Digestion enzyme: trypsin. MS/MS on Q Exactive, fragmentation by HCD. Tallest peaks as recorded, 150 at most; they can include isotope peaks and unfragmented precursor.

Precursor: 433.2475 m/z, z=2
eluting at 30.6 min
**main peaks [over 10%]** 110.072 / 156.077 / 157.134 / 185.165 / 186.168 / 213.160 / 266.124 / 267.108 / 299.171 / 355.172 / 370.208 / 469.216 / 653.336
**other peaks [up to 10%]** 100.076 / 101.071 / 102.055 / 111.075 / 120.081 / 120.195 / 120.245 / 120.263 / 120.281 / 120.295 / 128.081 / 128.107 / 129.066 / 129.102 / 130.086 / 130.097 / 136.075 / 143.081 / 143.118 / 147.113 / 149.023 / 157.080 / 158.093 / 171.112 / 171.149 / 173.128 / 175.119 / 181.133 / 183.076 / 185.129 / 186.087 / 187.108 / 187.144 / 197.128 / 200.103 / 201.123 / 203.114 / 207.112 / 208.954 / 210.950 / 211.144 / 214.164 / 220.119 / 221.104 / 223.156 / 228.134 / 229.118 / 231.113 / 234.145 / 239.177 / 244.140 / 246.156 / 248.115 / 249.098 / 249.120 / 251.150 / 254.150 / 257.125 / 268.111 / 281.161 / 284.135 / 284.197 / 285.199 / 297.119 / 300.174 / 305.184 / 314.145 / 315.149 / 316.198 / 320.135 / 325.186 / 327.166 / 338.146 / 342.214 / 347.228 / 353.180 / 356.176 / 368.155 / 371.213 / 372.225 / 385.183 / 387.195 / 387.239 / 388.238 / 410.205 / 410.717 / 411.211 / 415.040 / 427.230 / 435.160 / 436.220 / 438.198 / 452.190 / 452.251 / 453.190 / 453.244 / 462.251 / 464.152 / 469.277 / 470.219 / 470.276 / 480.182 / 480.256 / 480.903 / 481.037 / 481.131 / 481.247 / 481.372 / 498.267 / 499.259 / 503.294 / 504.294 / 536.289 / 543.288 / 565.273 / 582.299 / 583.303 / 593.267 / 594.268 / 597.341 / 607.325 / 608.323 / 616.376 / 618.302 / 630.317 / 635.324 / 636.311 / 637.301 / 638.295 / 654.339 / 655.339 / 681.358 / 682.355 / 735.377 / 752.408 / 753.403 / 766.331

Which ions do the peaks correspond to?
[(156.077, "y1 +H"), (284.135, "y2 +Q"), (355.172, "y3 +A"), (469.216, "y4 +N"), (582.299, "y5 +L"), (653.336, "y6 +A"), (752.408, "y7 +V"), (213.160, "b2 +IV"), (284.197, "b3 +A"), (266.124, "y2-H2O"), (267.108, "y2-NH3"), (338.146, "y3-NH3"), (452.190, "y4-NH3"), (565.273, "y5-NH3"), (636.311, "y6-NH3"), (735.377, "y7-NH3"), (185.165, "a2"), (143.118, "internal VA-CO"), (157.134, "internal AL-CO"), (158.093, "internal NA-CO"), (171.112, "internal VA"), (185.129, "internal AL"), (186.087, "internal NA"), (200.103, "internal AQ"), (228.134, "internal LN"), (299.171, "internal ALN"), (314.145, "internal NAQ"), (370.208, "internal ALNA"), (427.230, "internal LNAQ"), (101.071, "imm Q"), (110.072, "imm H"), (111.075, "imm H 13C"), (157.080, "y1 13C"), (186.168, "a2 13C"), (214.164, "b2 13C"), (268.111, "y2-NH3 13C"), (285.199, "b3 13C"), (300.174, "internal ALN 13C"), (315.149, "internal NAQ 13C"), (356.176, "y3 13C"), (371.213, "internal ALNA 13C"), (453.190, "y4-NH3 13C"), (470.219, "y4 13C"), (583.303, "y5 13C"), (654.339, "y6 13C"), (655.339, "y6 13C2")]

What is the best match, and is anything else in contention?
IVALNAQH
Estimated probability: 99%
Also possible: none

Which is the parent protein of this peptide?
rRNA 2'-O-methyltransferase fibrillarin (Fib, Q9W1V3), residues 270 to 277.

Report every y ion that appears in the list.
y1, y2, y3, y4, y5, y6 and y7.

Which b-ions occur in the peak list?
b2 and b3.

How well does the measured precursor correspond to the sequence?
The theoretical m/z is 433.2482, which gives an error of -1.5 ppm.